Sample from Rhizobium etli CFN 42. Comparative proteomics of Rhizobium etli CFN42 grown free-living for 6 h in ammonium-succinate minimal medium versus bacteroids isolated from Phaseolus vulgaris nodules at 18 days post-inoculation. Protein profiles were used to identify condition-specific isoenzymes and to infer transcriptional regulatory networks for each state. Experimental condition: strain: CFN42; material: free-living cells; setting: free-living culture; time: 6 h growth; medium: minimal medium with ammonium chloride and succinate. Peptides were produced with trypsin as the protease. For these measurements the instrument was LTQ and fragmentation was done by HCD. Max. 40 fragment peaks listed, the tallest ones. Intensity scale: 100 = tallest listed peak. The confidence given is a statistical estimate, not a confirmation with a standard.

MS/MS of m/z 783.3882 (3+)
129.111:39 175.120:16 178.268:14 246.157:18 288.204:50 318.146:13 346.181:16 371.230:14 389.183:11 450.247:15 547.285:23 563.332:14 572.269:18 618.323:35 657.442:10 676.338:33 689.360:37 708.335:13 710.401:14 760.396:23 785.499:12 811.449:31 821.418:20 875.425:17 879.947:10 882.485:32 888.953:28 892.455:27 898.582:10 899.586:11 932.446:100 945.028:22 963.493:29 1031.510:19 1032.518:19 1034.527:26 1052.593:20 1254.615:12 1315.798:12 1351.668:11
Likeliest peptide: LDNQTPPEQDSAGLATFIGFAR, 90%
Chemical formula: C103H158N28O35 | Calculated monoisotopic mass: 2347.1444 Da | Explained intensity: 24% | Bonds covered: 9 of 21 | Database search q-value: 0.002 | Protein: Chaperone protein HtpG (htpG, Q2JZH2) | Location: 494-515 | Precursor neutral mass: 2347.143 Da | Order taken from the database: L1-T5, P6-A12, G13-L14, G19-F20
Fragment annotation: 175.120 is y1; 246.157 is y2; 450.247 is y4; 563.332 is y5; 572.269 is b5; 710.401 is y6; 811.449 is y7; 879.947 is y17-H2O 2+; 882.485 is y8; 888.953 is y17 2+; 1052.593 is y10